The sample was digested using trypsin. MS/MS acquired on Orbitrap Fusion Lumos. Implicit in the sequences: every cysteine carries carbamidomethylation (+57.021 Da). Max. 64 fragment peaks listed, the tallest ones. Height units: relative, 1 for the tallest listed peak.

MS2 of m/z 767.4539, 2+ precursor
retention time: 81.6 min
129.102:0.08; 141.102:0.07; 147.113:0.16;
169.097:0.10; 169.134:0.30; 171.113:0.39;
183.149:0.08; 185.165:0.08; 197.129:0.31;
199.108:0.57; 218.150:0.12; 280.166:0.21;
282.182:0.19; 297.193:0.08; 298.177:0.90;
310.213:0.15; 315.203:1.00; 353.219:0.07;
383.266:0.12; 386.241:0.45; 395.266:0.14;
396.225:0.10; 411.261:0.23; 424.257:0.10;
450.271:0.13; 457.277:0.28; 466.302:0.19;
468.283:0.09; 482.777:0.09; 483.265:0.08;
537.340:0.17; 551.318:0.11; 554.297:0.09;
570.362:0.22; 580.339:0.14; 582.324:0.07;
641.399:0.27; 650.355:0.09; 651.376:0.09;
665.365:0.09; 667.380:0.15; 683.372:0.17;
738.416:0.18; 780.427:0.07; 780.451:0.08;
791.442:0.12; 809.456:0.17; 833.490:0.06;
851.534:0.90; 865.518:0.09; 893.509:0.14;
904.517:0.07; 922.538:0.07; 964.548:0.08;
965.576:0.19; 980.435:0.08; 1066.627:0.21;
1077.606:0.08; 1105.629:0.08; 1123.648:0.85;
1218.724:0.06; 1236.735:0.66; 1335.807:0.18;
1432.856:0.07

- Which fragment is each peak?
  y1 +K 147.113, y2 +A 218.150, y3 +P 315.203, y4 +A 386.241, y5 +A 457.277, y6 +L 570.362, y7 +A 641.399, y9 +PI 851.534, y10 +N 965.576, y11 +T 1066.627, y12 +G 1123.648, y13 +L 1236.735, y14 +V 1335.807, y15 +P 1432.856, b2 +TP 199.108, b3 +V 298.177, b4 +L 411.261, b5 +G 468.283, b7 +TN 683.372, b8 +P 780.427, b9 +I 893.509, b10 +A 964.548, y1-H2O 129.102, y3-H2O 297.193, y12-H2O 1105.629, y13-H2O 1218.724, b3-H2O 280.166, b5-H2O 450.271, b6-H2O 551.318, b7-H2O 665.365, a2 171.113, a4 383.266, a9 865.518, internal AP-CO 141.102, internal AP 169.097, internal PV-CO 169.134, internal PV 197.129, internal PIA 282.182, internal PVL 310.213, internal LAAP 353.219, internal PIAL 395.266, internal NPIA 396.225, internal PIALA 466.302, internal PIALAA 537.340, internal PVLGTN 582.324

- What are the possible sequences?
  TPVLGTNPIALAAPAK
Probability: 99%

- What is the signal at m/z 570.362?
  The annotation at m/z 570.362 is y6, which stands for the last 6 residues (LAAPAK), charge 1+.